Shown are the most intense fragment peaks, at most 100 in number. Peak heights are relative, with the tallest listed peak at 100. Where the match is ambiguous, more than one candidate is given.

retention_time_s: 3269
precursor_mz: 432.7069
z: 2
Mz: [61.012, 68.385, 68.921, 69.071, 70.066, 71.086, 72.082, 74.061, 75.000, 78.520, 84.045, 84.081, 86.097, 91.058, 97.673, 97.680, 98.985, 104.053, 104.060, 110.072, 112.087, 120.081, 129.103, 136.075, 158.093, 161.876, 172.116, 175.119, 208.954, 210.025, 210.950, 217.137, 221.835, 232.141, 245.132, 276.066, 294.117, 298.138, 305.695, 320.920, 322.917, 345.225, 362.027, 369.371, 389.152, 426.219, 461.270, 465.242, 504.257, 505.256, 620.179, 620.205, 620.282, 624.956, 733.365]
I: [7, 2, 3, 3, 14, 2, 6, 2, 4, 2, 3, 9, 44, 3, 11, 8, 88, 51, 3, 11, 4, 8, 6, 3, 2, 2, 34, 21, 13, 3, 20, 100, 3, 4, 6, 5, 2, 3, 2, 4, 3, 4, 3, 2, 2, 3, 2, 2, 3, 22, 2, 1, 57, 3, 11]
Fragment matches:
175.119	y1 +R
232.141	y2 +G
345.225	y3 +I
505.256	y4 +C[Carbamidomethyl]
620.282	y5 +D
733.365	y6 +I
245.132	b2 +MI
158.093	y1-NH3
217.137	a2
276.066	DC[Carbamidomethyl] internal
389.152	IDC[Carbamidomethyl] internal
86.097	imm(L/I)
104.053	imm(M)
112.087	imm(R-NH3)
Possible sequences:
#1 MIDC[Carbamidomethyl]IGR 99%
Monoisotopic mass: 863.3993 Da | Precursor mass error: -0.1 ppm | Backbone bonds with an ion: 6 of 6 | Measured neutral mass: 863.399 Da | Stretches of unproven order: none

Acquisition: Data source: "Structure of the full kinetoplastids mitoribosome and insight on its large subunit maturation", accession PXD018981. Species in the dataset: Leishmania tarentolae and Trypanosoma cruzi cruzi. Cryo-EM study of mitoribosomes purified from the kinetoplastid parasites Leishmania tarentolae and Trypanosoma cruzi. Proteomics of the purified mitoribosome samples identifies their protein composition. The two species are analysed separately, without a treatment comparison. enzyme=trypsin. Acquisition details: instrument Q Exactive, fragmentation HCD.